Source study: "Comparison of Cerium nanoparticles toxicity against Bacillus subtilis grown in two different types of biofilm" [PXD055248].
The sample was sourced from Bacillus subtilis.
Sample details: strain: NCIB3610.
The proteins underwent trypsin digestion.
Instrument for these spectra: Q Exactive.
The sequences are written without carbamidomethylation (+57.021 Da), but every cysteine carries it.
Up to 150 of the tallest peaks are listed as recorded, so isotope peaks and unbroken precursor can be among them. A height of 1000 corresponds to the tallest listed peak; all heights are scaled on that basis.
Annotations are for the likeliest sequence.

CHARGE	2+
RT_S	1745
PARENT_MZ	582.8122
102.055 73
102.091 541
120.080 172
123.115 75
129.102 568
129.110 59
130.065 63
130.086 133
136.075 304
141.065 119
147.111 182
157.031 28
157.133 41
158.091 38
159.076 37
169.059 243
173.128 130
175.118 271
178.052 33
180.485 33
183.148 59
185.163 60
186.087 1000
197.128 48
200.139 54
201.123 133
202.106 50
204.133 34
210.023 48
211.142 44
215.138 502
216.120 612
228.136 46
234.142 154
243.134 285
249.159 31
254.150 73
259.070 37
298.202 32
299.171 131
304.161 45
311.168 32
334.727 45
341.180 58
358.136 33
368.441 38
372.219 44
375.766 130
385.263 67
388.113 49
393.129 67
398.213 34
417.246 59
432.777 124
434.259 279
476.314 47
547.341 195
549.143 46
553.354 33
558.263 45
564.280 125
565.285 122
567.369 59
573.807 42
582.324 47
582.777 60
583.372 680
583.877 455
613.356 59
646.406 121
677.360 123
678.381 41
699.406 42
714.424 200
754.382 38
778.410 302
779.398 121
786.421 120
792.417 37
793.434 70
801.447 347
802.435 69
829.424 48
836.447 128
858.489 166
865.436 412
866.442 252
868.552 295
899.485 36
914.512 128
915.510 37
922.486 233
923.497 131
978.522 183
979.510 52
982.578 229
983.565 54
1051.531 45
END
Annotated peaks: 147.111 y1 +K, 234.142 y2 +S, 434.259 y4 +SI, 547.341 y5 +L, 646.406 y6 +V, 793.434 y7 +M[+15.9949], 922.486 y8 +E, 1051.531 y9 +E, 243.134 b2 +LE, 129.102 y1-H2O, 130.086 y1-NH3, 858.489 y8-CH4SO, 215.138 a2, 573.807 precursor-H2O++, 102.055 imm(E), 923.497 y8 isotope
Interpretation: LEEM[+15.9949]VLSISK, 99%
Share of listed intensity explained: 23%; Cleavages seen: 8 of 9; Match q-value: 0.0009; Precursor neutral mass: 1163.610 Da; Residues whose order the peaks leave open: S7-I8
Probably mixed in: ANLSTLM[+15.9949]IER/2 at m/z 582.31, with 175.118 y1, 186.087 b2, 299.171 b3, 304.161 y2, 564.280 y4, 677.360 y5, 778.410 y6, 865.436 y7, 978.522 y8